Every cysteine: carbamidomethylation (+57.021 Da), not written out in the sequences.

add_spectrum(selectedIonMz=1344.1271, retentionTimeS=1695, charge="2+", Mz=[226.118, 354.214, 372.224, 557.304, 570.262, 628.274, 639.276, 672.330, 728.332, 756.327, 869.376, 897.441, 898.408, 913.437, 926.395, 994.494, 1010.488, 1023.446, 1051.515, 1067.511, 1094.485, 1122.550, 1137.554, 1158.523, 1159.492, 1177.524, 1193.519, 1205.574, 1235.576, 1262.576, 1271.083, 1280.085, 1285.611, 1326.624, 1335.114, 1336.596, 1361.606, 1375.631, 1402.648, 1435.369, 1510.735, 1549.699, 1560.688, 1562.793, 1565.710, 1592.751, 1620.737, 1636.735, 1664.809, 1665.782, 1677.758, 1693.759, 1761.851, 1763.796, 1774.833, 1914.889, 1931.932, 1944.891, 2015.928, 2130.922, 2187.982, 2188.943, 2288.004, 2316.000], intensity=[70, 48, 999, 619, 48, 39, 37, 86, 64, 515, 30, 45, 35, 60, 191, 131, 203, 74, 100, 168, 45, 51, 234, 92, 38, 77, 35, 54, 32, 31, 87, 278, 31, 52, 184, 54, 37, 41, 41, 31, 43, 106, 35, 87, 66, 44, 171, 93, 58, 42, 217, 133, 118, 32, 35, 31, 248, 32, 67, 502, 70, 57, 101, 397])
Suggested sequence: GAP(ox)GDRGEP(ox)GPPGPAGFAGPP(ox)GADGQPGAK
How sure: 70%
Close rivals: none of these 30%
Measured neutral mass: 2686.240 Da
Assigned peaks: 226.118 QP internal; 354.214 y4-H2O; 372.224 y4; 557.304 y6; 570.262 b6; 672.330 y7; 728.332 a8; 756.327 b8; 869.376 b9; 913.437 y10; 926.395 b10; 1010.488 y11; 1023.446 b11; 1067.511 y12; 1094.485 b25++; 1137.554 y25++; 1158.523 b26++; 1177.524 b13; 1262.576 b29-NH3++; 1271.083 b29++; 1280.085 y28++; 1285.611 y14; 1335.114 precursor-H2O++; 1402.648 b16; 1510.735 y17; 1549.699 b17; 1592.751 a18; 1620.737 b18; 1664.809 y19; 1677.758 b19; 1761.851 y20; 1774.833 b20; 1914.889 y22-NH3; 1931.932 y22; 1944.891 b22; 2015.928 b23; 2130.922 b24; 2187.982 b25; 2316.000 b26

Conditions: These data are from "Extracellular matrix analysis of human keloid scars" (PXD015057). Organism: Homo sapiens. The sample: material: dermis (de-epithelialized skin); extract: 4 M guanidine hydrochloride (integral ECM fraction). Enzyme: trypsin. Acquired on Q Exactive.